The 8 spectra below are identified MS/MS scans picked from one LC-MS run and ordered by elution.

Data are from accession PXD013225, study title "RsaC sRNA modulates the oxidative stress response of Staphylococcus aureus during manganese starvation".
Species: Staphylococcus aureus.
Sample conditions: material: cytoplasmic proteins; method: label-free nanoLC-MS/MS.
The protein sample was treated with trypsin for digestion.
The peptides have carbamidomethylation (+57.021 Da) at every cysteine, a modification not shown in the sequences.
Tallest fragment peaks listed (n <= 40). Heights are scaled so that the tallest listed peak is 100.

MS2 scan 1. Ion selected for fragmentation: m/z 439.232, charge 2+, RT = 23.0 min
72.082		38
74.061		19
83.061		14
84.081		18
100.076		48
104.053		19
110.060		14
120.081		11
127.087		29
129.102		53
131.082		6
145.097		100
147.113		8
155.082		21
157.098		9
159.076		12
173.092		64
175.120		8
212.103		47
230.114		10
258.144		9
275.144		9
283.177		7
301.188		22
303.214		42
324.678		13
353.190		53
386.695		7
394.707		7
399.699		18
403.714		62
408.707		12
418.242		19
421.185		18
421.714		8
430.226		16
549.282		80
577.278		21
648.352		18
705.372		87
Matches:
#1 ATGVMDRK (0.99)
Matched peaks:
72.082		38 [immonium V]
74.061		19 [immonium T]
83.061		14 [n/a]
84.081		18 [immonium K-NH3]
100.076		48 [n/a]
104.053		19 [immonium M]
110.060		14 [n/a]
120.081		11 [n/a]
127.087		29 [n/a]
129.102		53 [y1-H2O]
131.082		6 [int TG-CO]
145.097		100 [a2]
147.113		8 [y1]
155.082		21 [b2-H2O]
157.098		9 [int GV]
159.076		12 [int TG]
173.092		64 [b2]
175.120		8 [n/a]
212.103		47 [b3-H2O]
230.114		10 [b3]
258.144		9 [int TGV]
275.144		9 [y4 2+]
283.177		7 [n/a]
301.188		22 [n/a]
303.214		42 [y2]
324.678		13 [y5 2+]
353.190		53 [y6 2+]
386.695		7 [n/a]
394.707		7 [y7-H2O 2+]
399.699		18 [n/a]
403.714		62 [y7 2+]
408.707		12 [n/a]
418.242		19 [y3]
421.185		18 [n/a]
421.714		8 [n/a]
430.226		16 [prec-H2O 2+]
549.282		80 [y4]
577.278		21 [n/a]
648.352		18 [y5]
705.372		87 [y6]

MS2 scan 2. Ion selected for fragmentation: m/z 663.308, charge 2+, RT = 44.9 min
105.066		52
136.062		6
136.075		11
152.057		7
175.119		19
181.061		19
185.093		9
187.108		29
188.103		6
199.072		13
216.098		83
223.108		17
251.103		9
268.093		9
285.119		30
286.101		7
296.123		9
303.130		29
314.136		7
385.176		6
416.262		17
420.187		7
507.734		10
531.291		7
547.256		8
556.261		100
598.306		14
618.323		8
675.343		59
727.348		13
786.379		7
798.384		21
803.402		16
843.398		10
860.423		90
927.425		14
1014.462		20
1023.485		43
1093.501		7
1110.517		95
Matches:
#1 SQSYGQGSDQIR (0.99)
Matched peaks:
105.066		52 [n/a]
136.062		6 [n/a]
136.075		11 [immonium Y]
152.057		7 [n/a]
175.119		19 [y1]
181.061		19 [n/a]
185.093		9 [n/a]
187.108		29 [n/a]
188.103		6 [a2]
199.072		13 [b2-NH3]
216.098		83 [b2]
223.108		17 [int SY-CO]
251.103		9 [int SY]
268.093		9 [n/a]
285.119		30 [b3-H2O]
286.101		7 [b3-NH3]
296.123		9 [n/a]
303.130		29 [b3]
314.136		7 [n/a]
385.176		6 [n/a]
416.262		17 [y3]
420.187		7 [n/a]
507.734		10 [n/a]
531.291		7 [y4]
547.256		8 [n/a]
556.261		100 [n/a]
598.306		14 [n/a]
618.323		8 [y5]
675.343		59 [y6]
727.348		13 [n/a]
786.379		7 [y7-NH3]
798.384		21 [n/a]
803.402		16 [y7]
843.398		10 [y8-NH3]
860.423		90 [y8]
927.425		14 [n/a]
1014.462		20 [n/a]
1023.485		43 [y9]
1093.501		7 [y10-NH3]
1110.517		95 [y10]
Likely co-fragmented peptide: DVPSEAEAQSHR, 2+, precursor 663.31. Ions: y5 598.31, y6 727.35, y7 798.38, y8 927.43, y9 1014.46

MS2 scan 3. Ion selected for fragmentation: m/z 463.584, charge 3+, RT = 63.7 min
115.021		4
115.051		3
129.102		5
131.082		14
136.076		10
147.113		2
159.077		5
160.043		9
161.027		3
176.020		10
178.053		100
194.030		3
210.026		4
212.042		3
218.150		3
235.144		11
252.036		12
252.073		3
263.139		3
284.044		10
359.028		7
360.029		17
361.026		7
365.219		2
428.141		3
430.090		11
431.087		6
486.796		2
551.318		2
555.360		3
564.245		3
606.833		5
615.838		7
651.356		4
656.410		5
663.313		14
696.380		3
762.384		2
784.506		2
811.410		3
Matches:
#1 SAEESTKTGRPII (0.99)
Matched peaks:
115.021		4 [n/a]
115.051		3 [n/a]
129.102		5 [n/a]
131.082		14 [a2]
136.076		10 [n/a]
147.113		2 [n/a]
159.077		5 [b2]
160.043		9 [n/a]
161.027		3 [n/a]
176.020		10 [n/a]
178.053		100 [n/a]
194.030		3 [n/a]
210.026		4 [n/a]
212.042		3 [n/a]
218.150		3 [n/a]
235.144		11 [n/a]
252.036		12 [n/a]
252.073		3 [n/a]
263.139		3 [n/a]
284.044		10 [n/a]
359.028		7 [n/a]
360.029		17 [n/a]
361.026		7 [n/a]
365.219		2 [n/a]
428.141		3 [n/a]
430.090		11 [n/a]
431.087		6 [n/a]
486.796		2 [y9 2+]
551.318		2 [y10 2+]
555.360		3 [y5]
564.245		3 [n/a]
606.833		5 [y11-H2O 2+]
615.838		7 [y11 2+]
651.356		4 [y12 2+]
656.410		5 [y6]
663.313		14 [n/a]
696.380		3 [n/a]
762.384		2 [n/a]
784.506		2 [y7]
811.410		3 [n/a]

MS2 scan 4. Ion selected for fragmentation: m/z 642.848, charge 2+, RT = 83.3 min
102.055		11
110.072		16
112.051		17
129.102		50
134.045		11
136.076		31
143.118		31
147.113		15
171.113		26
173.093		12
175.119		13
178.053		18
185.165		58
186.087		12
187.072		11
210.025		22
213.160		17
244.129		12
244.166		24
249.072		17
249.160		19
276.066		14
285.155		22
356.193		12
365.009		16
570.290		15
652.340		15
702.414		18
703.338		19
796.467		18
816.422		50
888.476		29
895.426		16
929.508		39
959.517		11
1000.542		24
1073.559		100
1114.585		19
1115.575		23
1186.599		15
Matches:
#1 VANAIIRGGIADD (0.99)
Matched peaks:
102.055		11 [n/a]
110.072		16 [n/a]
112.051		17 [n/a]
129.102		50 [n/a]
134.045		11 [y1]
136.076		31 [n/a]
143.118		31 [a2]
147.113		15 [n/a]
171.113		26 [b2]
173.093		12 [n/a]
175.119		13 [n/a]
178.053		18 [n/a]
185.165		58 [n/a]
186.087		12 [n/a]
187.072		11 [n/a]
210.025		22 [n/a]
213.160		17 [n/a]
244.129		12 [n/a]
244.166		24 [n/a]
249.072		17 [y2]
249.160		19 [n/a]
276.066		14 [n/a]
285.155		22 [b3]
356.193		12 [b4]
365.009		16 [n/a]
570.290		15 [n/a]
652.340		15 [n/a]
702.414		18 [n/a]
703.338		19 [y7]
796.467		18 [n/a]
816.422		50 [y8]
888.476		29 [n/a]
895.426		16 [n/a]
929.508		39 [y9]
959.517		11 [n/a]
1000.542		24 [y10]
1073.559		100 [n/a]
1114.585		19 [y11]
1115.575		23 [n/a]
1186.599		15 [n/a]
Likely co-fragmented peptide: LVGGAGEETIIAR, 2+, precursor 643.36. Ions: y1 175.12, b2 213.16, y6 702.41, y8 888.48, y9 959.52, y11 1073.56

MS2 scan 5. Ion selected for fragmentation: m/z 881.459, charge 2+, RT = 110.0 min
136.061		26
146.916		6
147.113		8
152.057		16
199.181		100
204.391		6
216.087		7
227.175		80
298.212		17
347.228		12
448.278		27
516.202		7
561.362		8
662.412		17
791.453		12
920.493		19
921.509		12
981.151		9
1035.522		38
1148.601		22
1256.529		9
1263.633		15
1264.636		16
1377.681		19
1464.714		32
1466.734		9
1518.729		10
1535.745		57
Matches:
#1 IIASNDLDEETITSLK (0.99)
Matched peaks:
136.061		26 [n/a]
146.916		6 [n/a]
147.113		8 [y1]
152.057		16 [n/a]
199.181		100 [a2]
204.391		6 [n/a]
216.087		7 [n/a]
227.175		80 [b2]
298.212		17 [b3]
347.228		12 [y3]
448.278		27 [y4]
516.202		7 [n/a]
561.362		8 [y5]
662.412		17 [y6]
791.453		12 [y7]
920.493		19 [y8]
921.509		12 [n/a]
981.151		9 [n/a]
1035.522		38 [y9]
1148.601		22 [y10]
1256.529		9 [n/a]
1263.633		15 [y11]
1264.636		16 [y11 isotope]
1377.681		19 [y12]
1464.714		32 [y13]
1466.734		9 [n/a]
1518.729		10 [y14-NH3]
1535.745		57 [y14]

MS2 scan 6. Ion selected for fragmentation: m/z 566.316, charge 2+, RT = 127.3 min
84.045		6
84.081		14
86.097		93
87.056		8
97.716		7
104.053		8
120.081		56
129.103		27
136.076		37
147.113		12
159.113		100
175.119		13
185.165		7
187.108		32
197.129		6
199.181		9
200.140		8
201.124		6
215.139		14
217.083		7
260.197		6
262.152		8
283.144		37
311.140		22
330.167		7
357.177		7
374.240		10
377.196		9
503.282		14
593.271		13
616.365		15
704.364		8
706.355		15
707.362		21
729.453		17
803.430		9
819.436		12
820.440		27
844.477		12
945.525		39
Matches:
#1 SVTDLLENLK (0.99)
Matched peaks:
84.045		6 [immonium E-H2O]
84.081		14 [immonium K-NH3]
86.097		93 [immonium L/I]
87.056		8 [immonium N]
97.716		7 [n/a]
104.053		8 [n/a]
120.081		56 [n/a]
129.103		27 [y1-H2O]
136.076		37 [n/a]
147.113		12 [y1]
159.113		100 [a2]
175.119		13 [n/a]
185.165		7 [n/a]
187.108		32 [b2]
197.129		6 [n/a]
199.181		9 [n/a]
200.140		8 [n/a]
201.124		6 [int VT]
215.139		14 [n/a]
217.083		7 [int TD]
260.197		6 [y2]
262.152		8 [n/a]
283.144		37 [n/a]
311.140		22 [n/a]
330.167		7 [int TDL]
357.177		7 [int LEN]
374.240		10 [y3]
377.196		9 [n/a]
503.282		14 [y4]
593.271		13 [n/a]
616.365		15 [y5]
704.364		8 [n/a]
706.355		15 [n/a]
707.362		21 [n/a]
729.453		17 [y6]
803.430		9 [n/a]
819.436		12 [n/a]
820.440		27 [n/a]
844.477		12 [y7]
945.525		39 [y8]
Likely co-fragmented peptide: FYLITDAMR, 2+, precursor 565.29. Ions: y1 175.12, b2 311.14, y3 377.20, y5 593.27, y6 706.36, y7 819.44

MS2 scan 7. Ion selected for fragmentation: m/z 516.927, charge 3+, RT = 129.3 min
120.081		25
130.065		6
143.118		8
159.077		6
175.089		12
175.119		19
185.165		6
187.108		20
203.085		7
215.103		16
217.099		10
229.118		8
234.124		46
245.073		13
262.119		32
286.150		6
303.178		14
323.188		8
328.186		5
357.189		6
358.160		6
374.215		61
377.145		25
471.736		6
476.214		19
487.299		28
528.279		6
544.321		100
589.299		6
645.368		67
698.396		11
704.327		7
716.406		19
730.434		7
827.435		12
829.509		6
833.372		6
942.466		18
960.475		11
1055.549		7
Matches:
#1 NFDVLDEATGLAQR (0.99)
Matched peaks:
120.081		25 [immonium F]
130.065		6 [n/a]
143.118		8 [n/a]
159.077		6 [int TG]
175.089		12 [n/a]
175.119		19 [y1]
185.165		6 [n/a]
187.108		20 [int DV-CO]
203.085		7 [n/a]
215.103		16 [int DV]
217.099		10 [n/a]
229.118		8 [int LD]
234.124		46 [a2]
245.073		13 [n/a]
262.119		32 [b2]
286.150		6 [y2-NH3]
303.178		14 [y2]
323.188		8 [y6 2+]
328.186		5 [int DVL]
357.189		6 [y3-NH3]
358.160		6 [int LDE]
374.215		61 [y3]
377.145		25 [b3]
471.736		6 [y9-H2O 2+]
476.214		19 [b4]
487.299		28 [y4]
528.279		6 [y10-H2O 2+]
544.321		100 [y5]
589.299		6 [b5]
645.368		67 [y6]
698.396		11 [y7-H2O]
704.327		7 [b6]
716.406		19 [y7]
730.434		7 [n/a]
827.435		12 [y8-H2O]
829.509		6 [n/a]
833.372		6 [b7]
942.466		18 [y9-H2O]
960.475		11 [y9]
1055.549		7 [y10-H2O]

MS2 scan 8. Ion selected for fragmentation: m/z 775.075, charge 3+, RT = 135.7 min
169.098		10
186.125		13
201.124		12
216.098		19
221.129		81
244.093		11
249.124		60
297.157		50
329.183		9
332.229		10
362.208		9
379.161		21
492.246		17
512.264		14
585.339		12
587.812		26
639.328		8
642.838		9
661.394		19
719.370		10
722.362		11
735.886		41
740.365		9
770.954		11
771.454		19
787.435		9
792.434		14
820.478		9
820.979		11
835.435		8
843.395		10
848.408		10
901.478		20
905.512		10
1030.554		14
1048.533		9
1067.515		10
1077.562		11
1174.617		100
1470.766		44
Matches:
#1 TFLSQYLPAQPGDMITLDGKK (0.90)
Matched peaks:
169.098		10 [int PA]
186.125		13 [int GK]
201.124		12 [int LS]
216.098		19 [int SQ]
221.129		81 [a2]
244.093		11 [n/a]
249.124		60 [b2]
297.157		50 [int PAQ]
329.183		9 [int LSQ]
332.229		10 [y3]
362.208		9 [b3]
379.161		21 [int SQY]
492.246		17 [int LSQY]
512.264		14 [n/a]
585.339		12 [n/a]
587.812		26 [y11 2+]
639.328		8 [n/a]
642.838		9 [y12-H2O 2+]
661.394		19 [y6]
719.370		10 [n/a]
722.362		11 [n/a]
735.886		41 [y14 2+]
740.365		9 [b6]
770.954		11 [n/a]
771.454		19 [n/a]
787.435		9 [n/a]
792.434		14 [y15 2+]
820.478		9 [n/a]
820.979		11 [n/a]
835.435		8 [b7-H2O]
843.395		10 [n/a]
848.408		10 [n/a]
901.478		20 [n/a]
905.512		10 [y8]
1030.554		14 [n/a]
1048.533		9 [n/a]
1067.515		10 [n/a]
1077.562		11 [y10]
1174.617		100 [y11]
1470.766		44 [y14]